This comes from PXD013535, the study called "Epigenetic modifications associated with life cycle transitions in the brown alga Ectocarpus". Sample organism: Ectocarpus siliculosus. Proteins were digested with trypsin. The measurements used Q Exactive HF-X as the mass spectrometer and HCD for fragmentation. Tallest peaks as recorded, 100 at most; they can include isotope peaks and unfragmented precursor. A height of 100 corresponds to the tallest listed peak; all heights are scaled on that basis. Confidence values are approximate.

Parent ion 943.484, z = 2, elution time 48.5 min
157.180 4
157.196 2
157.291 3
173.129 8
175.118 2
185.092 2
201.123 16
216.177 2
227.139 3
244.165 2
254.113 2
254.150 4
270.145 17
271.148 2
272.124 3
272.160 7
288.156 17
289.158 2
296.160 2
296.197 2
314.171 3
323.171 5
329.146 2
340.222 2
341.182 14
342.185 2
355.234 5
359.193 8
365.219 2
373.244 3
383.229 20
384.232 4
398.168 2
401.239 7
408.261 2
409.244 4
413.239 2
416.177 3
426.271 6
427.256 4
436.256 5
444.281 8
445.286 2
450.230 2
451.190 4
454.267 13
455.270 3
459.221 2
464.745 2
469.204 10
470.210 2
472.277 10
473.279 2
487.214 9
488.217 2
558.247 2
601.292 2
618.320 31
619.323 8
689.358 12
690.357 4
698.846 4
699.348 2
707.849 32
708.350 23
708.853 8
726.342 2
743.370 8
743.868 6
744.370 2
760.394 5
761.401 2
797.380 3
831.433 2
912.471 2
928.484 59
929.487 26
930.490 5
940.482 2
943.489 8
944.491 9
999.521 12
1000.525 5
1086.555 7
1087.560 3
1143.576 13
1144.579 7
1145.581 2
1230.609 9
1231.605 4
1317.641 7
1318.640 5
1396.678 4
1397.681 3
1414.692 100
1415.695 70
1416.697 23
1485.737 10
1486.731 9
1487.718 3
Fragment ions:
mz,ion
175.118,y(1) +R
450.230,y(4) +STS
618.320,y(6) +PA
689.358,y(7) +A
760.394,y(8) +A
831.433,y(9) +A
928.484,y(10) +P
464.745,y(10) 2+
999.521,y(11) +A
1086.555,y(12) +S
1143.576,y(13) +G
1230.609,y(14) +S
1317.641,y(15) +S
1414.692,y(16) +P
707.849,y(16) 2+
1485.737,y(17) +A
743.370,y(17) 2+
201.123,b(2) +SL
288.156,b(3) +S
401.239,b(4) +L
472.277,b(5) +A
601.292,y(6)-NH3
1396.678,y(16)-H2O
698.846,y(16)-H2O 2+
270.145,b(3)-H2O
383.229,b(4)-H2O
454.267,b(5)-H2O
940.482,b(11)-H2O
173.129,a(2)
373.244,a(4)
444.281,a(5)
943.489,p 2+
185.092,int. PS
254.113,int. PSS-H2O
254.150,int. SLA-H2O
272.124,int. PSS
272.160,int. SLA
329.146,int. PSSG
416.177,int. PSSGS
487.214,int. PSSGSA
271.148,b(3)-H2O isotope
289.158,b(3) isotope
384.232,b(4)-H2O isotope
445.286,a(5) isotope
455.270,b(5)-H2O isotope
473.279,b(5) isotope
488.217,int. PSSGSA isotope
619.323,y(6) isotope
690.357,y(7) isotope
699.348,y(16)-H2O 2+ isotope
708.350,y(16) 2+ isotope
708.853,y(16) 2+ 2nd isotope
743.868,y(17) 2+ isotope
744.370,y(17) 2+ 2nd isotope
761.401,y(8) isotope
929.487,y(10) isotope
930.490,y(10) 2nd isotope
1000.525,y(11) isotope
1087.560,y(12) isotope
1144.579,y(13) isotope
1145.581,y(13) 2nd isotope
1231.605,y(14) isotope
1318.640,y(15) isotope
1397.681,y(16)-H2O isotope
1415.695,y(16) isotope
1416.697,y(16) 2nd isotope
1486.731,y(17) isotope
Candidates:
- SLSLAPSSGSAPAAAPASTSR (99%)
Modified residues: none
Backbone bonds with an ion: 16 of 20
Source protein: Eukaryotic elongation factor-1 B beta (EEF1Bbeta, D8LPS7)
Neutral mass: 1884.953 Da